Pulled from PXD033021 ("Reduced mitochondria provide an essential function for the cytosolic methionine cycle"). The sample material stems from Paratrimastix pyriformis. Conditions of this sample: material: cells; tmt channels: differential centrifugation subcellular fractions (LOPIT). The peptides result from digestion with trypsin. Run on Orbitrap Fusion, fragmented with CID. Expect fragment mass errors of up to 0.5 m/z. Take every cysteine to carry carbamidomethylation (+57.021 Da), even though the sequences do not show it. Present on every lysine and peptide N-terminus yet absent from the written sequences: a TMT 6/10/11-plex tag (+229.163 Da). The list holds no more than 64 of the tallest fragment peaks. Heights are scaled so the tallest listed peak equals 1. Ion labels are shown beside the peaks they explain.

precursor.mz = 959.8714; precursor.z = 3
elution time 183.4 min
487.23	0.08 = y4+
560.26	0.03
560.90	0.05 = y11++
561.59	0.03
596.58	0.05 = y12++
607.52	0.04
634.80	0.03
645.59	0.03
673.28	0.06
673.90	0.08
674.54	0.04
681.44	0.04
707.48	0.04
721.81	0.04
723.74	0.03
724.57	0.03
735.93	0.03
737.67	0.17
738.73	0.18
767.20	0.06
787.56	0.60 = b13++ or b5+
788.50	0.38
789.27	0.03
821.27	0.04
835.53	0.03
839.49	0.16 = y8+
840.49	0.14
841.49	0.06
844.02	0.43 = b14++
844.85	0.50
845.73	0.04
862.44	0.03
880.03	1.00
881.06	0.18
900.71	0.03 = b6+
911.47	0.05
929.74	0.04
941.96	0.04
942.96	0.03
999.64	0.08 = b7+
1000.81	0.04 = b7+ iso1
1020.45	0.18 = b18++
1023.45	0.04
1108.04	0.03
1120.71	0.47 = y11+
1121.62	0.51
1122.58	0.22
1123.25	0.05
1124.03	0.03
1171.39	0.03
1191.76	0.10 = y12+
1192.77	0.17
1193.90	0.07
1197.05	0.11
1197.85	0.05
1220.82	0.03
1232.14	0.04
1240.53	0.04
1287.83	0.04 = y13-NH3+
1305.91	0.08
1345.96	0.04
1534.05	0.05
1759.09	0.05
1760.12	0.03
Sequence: LSDLELVTMGDAVLAPLAPAALSPQR, 90%
Mods: only the fixed ones | Elemental formula: C125[13C]4H218N31[15N]O39S | Precursor mass error: +1.4 ppm | Share of listed intensity explained: 31% | Bond coverage: 6 of 25 | Organism: Paratrimastix pyriformis | Measured neutral mass: 2876.592 Da